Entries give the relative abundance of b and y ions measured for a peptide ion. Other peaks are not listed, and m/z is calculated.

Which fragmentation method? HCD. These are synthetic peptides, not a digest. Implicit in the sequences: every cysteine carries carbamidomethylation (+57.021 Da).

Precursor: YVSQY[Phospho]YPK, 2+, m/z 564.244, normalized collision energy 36
- 147.113(22.0) y1
- 244.166(75.0) y2
- 263.139(21.0) b2
- 350.171(2.0) b3
- 407.229(29.0) y3
- 650.259(32.0) y4
- 721.259(2.0) b5
- 778.317(5.0) y5
- 865.349(100.0) y6
- 964.418(12.0) y7

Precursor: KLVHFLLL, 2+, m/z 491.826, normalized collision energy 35
- 132.102(79.0) y1
- 239.660(10.0) b4++
- 242.186(7.0) b2
- 245.186(91.0) y2
- 313.195(70.0) b5++
- 341.255(13.0) b3
- 369.737(100.0) b6++
- 426.279(26.0) b7++
- 478.314(97.0) b4
- 505.338(1.0) y4
- 625.382(91.0) b5
- 642.397(10.0) y5
- 738.466(94.0) b6
- 741.466(3.0) y6
- 851.550(17.0) b7
- 854.550(2.0) y7

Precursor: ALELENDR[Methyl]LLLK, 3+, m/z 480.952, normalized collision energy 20
- 185.128(14.0) b2
- 314.171(2.0) b3
- 443.279(1.0) y7++
- 507.801(5.0) y8++
- 564.343(18.0) y9++
- 628.864(100.0) y10++
- 685.406(6.0) y11++

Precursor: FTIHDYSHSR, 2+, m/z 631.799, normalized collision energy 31
- 175.119(8.0) y1
- 249.123(15.0) b2
- 262.151(5.0) y2
- 399.210(5.0) y3
- 451.199(100.0) y7++
- 486.242(10.0) y4
- 499.266(5.0) b4
- 507.741(32.0) y8++
- 558.265(16.0) y9++
- 614.293(9.0) b5
- 649.305(35.0) y5
- 764.332(64.0) y6
- 777.357(2.0) b6
- 864.389(1.0) b7
- 901.391(53.0) y7
- 1014.475(14.0) y8
- 1115.523(2.0) y9

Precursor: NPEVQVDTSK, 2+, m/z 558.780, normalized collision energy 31
- 147.113(8.0) y1
- 212.103(29.0) b2
- 234.145(7.0) y2
- 335.193(17.0) y3
- 341.146(29.0) b3
- 440.214(8.0) b4
- 450.219(22.0) y4
- 501.759(100.0) y9++
- 549.288(40.0) y5
- 677.346(50.0) y6
- 776.415(50.0) y7
- 905.457(21.0) y8

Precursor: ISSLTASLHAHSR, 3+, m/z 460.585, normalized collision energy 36
- 175.119(22.0) y1
- 201.123(38.0) b2
- 262.151(19.0) y2
- 288.155(5.0) b3
- 304.157(35.0) y5++
- 360.699(10.0) y6++
- 399.210(35.0) y3
- 404.215(19.0) y7++
- 439.733(21.0) y8++
- 470.247(71.0) y4
- 490.257(34.0) y9++
- 546.799(13.0) y10++
- 590.315(12.0) y11++
- 607.306(100.0) y5
- 633.831(12.0) y12++
- 660.356(2.0) b7
- 720.390(38.0) y6
- 807.422(69.0) y7
- 878.459(59.0) y8
- 979.507(60.0) y9
- 981.536(7.0) b10
- 1092.591(5.0) y10